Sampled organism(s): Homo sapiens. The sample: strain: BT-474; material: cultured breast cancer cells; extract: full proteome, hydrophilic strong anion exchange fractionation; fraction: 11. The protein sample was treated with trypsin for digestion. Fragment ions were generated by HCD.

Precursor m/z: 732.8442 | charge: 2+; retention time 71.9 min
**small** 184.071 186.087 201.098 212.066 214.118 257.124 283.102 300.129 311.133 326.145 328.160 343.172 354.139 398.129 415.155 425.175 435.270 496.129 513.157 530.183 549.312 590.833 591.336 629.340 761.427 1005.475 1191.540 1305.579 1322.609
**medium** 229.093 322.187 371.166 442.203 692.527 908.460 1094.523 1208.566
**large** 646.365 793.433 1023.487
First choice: (+43.01)-VNNADDFPNLFR 0.99
Explained intensity: 81%
Organism: Homo sapiens
Assigned peaks:
- internal-NA, 186.09
- internal-NN-CO, 201.10
- internal-NN, 229.09
- b2, 257.12
- internal-NNA, 300.13
- y2, 322.19
- a3, 343.17
- b3-NH3, 354.14
- b3, 371.17
- internal-NNAD, 415.16
- b4-NH3, 425.18
- y3, 435.27
- b4, 442.20
- y4, 549.31
- y5-NH3, 629.34
- y5, 646.37
- y6, 793.43
- y7, 908.46
- y8-H2O, 1005.48
- y8, 1023.49
- y9, 1094.52
- y10-NH3, 1191.54
- y10, 1208.57
- y11-NH3, 1305.58
- y11, 1322.61